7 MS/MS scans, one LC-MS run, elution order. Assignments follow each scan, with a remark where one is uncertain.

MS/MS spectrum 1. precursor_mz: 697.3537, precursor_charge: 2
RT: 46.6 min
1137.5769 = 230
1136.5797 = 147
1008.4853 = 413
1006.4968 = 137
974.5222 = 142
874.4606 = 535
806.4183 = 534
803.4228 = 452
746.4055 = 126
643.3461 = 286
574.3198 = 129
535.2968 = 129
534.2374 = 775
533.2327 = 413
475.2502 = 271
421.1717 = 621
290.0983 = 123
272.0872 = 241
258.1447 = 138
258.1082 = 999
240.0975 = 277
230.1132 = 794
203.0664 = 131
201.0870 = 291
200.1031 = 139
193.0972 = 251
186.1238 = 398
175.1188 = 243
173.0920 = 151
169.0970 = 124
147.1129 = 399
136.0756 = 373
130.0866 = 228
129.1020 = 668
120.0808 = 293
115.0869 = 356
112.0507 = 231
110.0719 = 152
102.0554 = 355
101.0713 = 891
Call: [Carbamidomethyl]-AEYVAGTAVGAAEK
Estimated probability: 0.65
Lower-ranked matches: AE[Carbamidomethyl]YVAGTAVGAAEK (confidence 0.10)
The doubt is over which residue is modified.
Measured neutral mass: 1392.693 Da
Fragment ions (best match): 258.1082: b(2); 101.0713: a(1); 230.1132: a(2); 129.1020: y(1)-H2O; 421.1717: b(3); 874.4606: y(10); 803.4228: y(9); 147.1129: y(1); 136.0756: imm(Y); 102.0554: imm(E); 201.0870: internal-AE; 240.0975: b(2)-H2O; 475.2502: y(5); 130.0866: y(1)-NH3; 173.0920: internal-TA; 200.1031: internal-GAA; 258.1447: y(2)-H2O; 574.3198: y(6); 746.4055: y(8)

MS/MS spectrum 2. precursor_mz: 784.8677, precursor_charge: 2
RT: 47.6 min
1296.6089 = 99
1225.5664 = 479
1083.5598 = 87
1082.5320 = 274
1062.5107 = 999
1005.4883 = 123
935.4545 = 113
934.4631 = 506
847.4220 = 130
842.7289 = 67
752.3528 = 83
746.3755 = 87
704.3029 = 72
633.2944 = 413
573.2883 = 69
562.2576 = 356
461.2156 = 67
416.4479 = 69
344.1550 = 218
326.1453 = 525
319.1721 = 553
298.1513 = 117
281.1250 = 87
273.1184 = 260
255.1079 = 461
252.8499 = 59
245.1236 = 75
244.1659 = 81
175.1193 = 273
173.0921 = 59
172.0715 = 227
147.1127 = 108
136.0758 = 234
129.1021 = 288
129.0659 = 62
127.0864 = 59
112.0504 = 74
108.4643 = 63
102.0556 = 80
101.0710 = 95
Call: [Carbamidomethyl]-GGTAYGASTLAGADGSR
Estimated probability: 0.70
Lower-ranked matches: n/a
Measured neutral mass: 1567.721 Da
Fragment ions: 1062.5107: y(12); 319.1721: y(3); 326.1453: b(4)-H2O; 934.4631: y(10); 1225.5664: y(13); 255.1079: b(3)-H2O; 633.2944: y(7); 562.2576: y(6); 175.1193: y(1); 273.1184: b(3); 136.0758: imm(Y); 172.0715: b(2); 344.1550: b(4); 847.4220: y(9); 1005.4883: y(11); 1296.6089: y(14); 101.0710: internal-GA-CO; 746.3755: y(8); 245.1236: a(3); 704.3029: b(8)-H2O; 129.0659: internal-GA; 173.0921: internal-TA

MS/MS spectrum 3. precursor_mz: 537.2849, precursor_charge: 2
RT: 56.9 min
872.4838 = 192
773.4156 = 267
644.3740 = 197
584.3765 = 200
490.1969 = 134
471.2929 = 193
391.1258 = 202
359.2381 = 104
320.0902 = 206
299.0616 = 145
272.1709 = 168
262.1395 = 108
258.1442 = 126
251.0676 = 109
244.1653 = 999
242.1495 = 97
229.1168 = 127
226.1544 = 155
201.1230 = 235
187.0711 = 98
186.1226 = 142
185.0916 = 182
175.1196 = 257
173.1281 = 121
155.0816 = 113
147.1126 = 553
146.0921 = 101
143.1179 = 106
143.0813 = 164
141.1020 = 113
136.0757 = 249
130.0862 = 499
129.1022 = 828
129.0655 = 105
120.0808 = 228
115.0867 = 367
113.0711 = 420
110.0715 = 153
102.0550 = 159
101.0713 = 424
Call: [Carbamidomethyl]-M[Oxidation]DAVIGAVPK
Estimated probability: 0.70
Lower-ranked matches: n/a
Measured neutral mass: 1072.555 Da
Fragment ions: 244.1653: y(2); 129.1022: y(1)-H2O; 147.1126: y(1); 130.0862: y(1)-NH3; 320.0902: b(2); 391.1258: b(3); 584.3765: y(6); 471.2929: y(5); 226.1544: y(2)-H2O; 490.1969: b(4); 242.1495: internal-IGA

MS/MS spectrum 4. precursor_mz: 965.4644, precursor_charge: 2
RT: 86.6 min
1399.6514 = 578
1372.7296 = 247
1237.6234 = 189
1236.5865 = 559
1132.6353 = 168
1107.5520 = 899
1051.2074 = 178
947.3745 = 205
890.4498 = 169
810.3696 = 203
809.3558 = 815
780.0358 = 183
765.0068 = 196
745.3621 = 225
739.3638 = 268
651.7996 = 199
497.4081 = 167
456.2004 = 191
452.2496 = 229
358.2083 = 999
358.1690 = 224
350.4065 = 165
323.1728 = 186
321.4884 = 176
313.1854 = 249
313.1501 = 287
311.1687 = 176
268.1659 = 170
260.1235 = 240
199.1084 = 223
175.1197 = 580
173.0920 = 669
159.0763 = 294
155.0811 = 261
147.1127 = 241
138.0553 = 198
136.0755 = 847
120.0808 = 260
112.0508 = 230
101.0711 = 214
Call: TASAQAYEGPTLSEAFGTK with an M+1 precursor
Estimated probability: 0.90
Lower-ranked matches: n/a
Calculated monoisotopic mass: 1927.9163 Da; Backbone bonds with an ion: 8 of 18; Protein's organism: Chlorella vulgaris; Measured neutral mass: 1928.914 Da (M+1 peak)
Fragment ions: 1107.5520: y(11); 136.0755: imm(Y); 173.0920: b(2); 1399.6514: y(13); 1236.5865: y(12); 159.0763: internal-AS; 313.1501: b(4)-H2O; 739.3638: y(7); 155.0811: b(2)-H2O; 120.0808: imm(F); 147.1127: y(1); 260.1235: b(3); 452.2496: y(4); 358.1690: internal-ASAQ; 199.1084: internal-PT; 101.0711: imm(Q)

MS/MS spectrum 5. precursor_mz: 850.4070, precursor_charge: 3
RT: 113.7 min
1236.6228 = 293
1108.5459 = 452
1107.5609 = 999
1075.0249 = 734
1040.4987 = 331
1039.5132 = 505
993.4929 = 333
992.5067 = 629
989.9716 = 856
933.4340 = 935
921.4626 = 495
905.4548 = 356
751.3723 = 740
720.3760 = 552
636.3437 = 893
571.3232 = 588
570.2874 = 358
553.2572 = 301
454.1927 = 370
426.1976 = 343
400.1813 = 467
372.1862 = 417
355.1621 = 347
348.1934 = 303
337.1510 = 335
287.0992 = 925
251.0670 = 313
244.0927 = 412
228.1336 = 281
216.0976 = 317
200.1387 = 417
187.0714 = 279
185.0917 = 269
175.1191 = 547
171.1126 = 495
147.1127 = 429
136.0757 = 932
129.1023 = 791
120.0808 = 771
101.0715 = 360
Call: GDNIAVIGEVDDDKDAAVDFSQVR with an M+1 precursor
Estimated probability: 0.90
Lower-ranked matches: n/a
Calculated monoisotopic mass: 2547.2089 Da; Backbone bonds with an ion: 11 of 23; Protein's organism: Chlorella vulgaris; Measured neutral mass: 2548.199 Da (M+1 peak)
Fragment ions: 1107.5609: y(10); 933.4340: y(17)++; 287.0992: b(3); 636.3437: y(5); 989.9716: y(18)++; 120.0808: imm(F); 751.3723: y(6); 1075.0249: y(20)++; 992.5067: y(9); 175.1191: y(1); 1039.5132: y(19)++; 921.4626: y(8); 171.1126: internal-AV; 400.1813: b(4); 200.1387: internal-NI-CO; 372.1862: a(4); 454.1927: b(5)-NH3; 101.0715: imm(Q); 570.2874: b(6); 216.0976: internal-SQ; 553.2572: b(6)-NH3; 228.1336: internal-NI; 187.0714: internal-GE

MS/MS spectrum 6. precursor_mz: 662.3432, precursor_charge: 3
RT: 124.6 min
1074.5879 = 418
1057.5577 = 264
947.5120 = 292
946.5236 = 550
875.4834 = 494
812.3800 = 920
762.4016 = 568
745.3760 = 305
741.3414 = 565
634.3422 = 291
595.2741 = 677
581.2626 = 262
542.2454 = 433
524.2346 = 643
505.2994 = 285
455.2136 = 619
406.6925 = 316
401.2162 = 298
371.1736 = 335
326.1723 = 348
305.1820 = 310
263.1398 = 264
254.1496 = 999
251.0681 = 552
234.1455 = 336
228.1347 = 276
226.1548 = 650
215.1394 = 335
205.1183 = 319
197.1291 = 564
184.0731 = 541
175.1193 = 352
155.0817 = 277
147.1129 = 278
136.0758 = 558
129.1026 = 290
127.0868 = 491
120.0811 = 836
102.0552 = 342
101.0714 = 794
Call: [Delta:H(2)C(2)]-LGEESAQAVQAIQESIASK
Estimated probability: 0.85
Lower-ranked matches: n/a
Calculated monoisotopic mass: 1984.0113 Da; Backbone bonds with an ion: 15 of 18; Protein's organism: Chlorella vulgaris; Measured neutral mass: 1984.008 Da
Fragment ions: 812.3800: b(8); 101.0714: imm(Q); 595.2741: b(6)-H2O; 524.2346: b(5)-H2O; 455.2136: b(4); 762.4016: y(7); 741.3414: b(7); 197.1291: b(2); 946.5236: y(9); 875.4834: y(8); 542.2454: b(5); 1074.5879: y(10); 326.1723: b(3); 102.0552: imm(E); 234.1455: y(2); 305.1820: y(3); 745.3760: y(7)-NH3; 634.3422: y(6); 129.1026: y(1)-H2O; 505.2994: y(5); 147.1129: y(1); 228.1347: internal-VQ; 1057.5577: y(10)-NH3

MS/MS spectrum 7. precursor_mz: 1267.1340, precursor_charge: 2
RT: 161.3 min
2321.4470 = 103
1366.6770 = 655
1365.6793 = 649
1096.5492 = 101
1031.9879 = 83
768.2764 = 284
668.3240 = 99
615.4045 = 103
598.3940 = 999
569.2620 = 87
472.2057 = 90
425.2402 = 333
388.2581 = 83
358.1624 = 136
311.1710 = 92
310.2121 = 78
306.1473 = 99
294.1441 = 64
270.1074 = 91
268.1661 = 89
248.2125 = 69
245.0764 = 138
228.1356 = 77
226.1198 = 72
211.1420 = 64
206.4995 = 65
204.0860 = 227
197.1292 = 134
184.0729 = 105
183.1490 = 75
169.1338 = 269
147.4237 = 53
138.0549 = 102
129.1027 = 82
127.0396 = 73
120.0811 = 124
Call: DEINPVLN[Deamidated]GTLPGDYGYDPLGLAK with an M+1 precursor
Estimated probability: 0.75
Lower-ranked matches: DEINPVLNGTLPGDYGYDPLGLAK with an M+2 precursor (confidence 0.15)
The extra dalton could be deamidation or an isotope peak.
Protein's organism: Chlorella vulgaris; Measured neutral mass: 2532.253 Da (M+1 peak)
Fragment ions (best match): 598.3940: y(6); 1366.6770: y(13) isotope; 1365.6793: y(13); 425.2402: internal-PVLN[Deamidated]; 245.0764: b(2); 358.1624: b(3); 1096.5492: y(10); 668.3240: b(6); 311.1710: internal-NPV; 270.1074: internal-PGD; 472.2057: b(4); 268.1661: internal-LPG; 569.2620: b(5); 388.2581: y(4); 129.1027: y(1)-H2O; 310.2121: internal-PVL

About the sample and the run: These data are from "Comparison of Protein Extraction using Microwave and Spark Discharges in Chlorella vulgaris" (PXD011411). organism=Chlorella vulgaris. Experimental condition: material: whole cells; treatment: spark discharge; extract: pellet; time: directly processed. Digestion protease: trypsin. The mass spectrometer used was Q Exactive, with HCD as the fragmentation method.